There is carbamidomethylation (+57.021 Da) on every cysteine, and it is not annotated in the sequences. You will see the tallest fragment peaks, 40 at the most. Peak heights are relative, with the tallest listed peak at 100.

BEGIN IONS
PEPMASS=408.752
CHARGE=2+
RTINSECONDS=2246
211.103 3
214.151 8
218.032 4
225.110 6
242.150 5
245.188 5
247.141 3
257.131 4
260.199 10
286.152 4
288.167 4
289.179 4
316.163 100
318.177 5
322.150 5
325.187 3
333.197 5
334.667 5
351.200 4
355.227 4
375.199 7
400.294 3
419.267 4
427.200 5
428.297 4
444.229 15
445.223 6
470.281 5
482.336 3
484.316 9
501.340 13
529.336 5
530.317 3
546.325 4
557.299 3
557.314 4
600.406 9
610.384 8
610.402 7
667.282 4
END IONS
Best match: APFQILK, moderate
Fragment matches: 444.229 = b4; 501.340 = y4; 260.199 = y2; 484.316 = y4-NH3; 242.150 = int. QI; 427.200 = b4-NH3; 557.314 = b5

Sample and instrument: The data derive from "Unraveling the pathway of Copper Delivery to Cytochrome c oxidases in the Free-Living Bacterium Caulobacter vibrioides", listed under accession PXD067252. The sample was prepared from Caulobacter vibrioides NA1000. The sample: strain: NA1000; material: whole cells. Digestion of the proteins employed trypsin. Acquisition instrument: timsTOF Pro.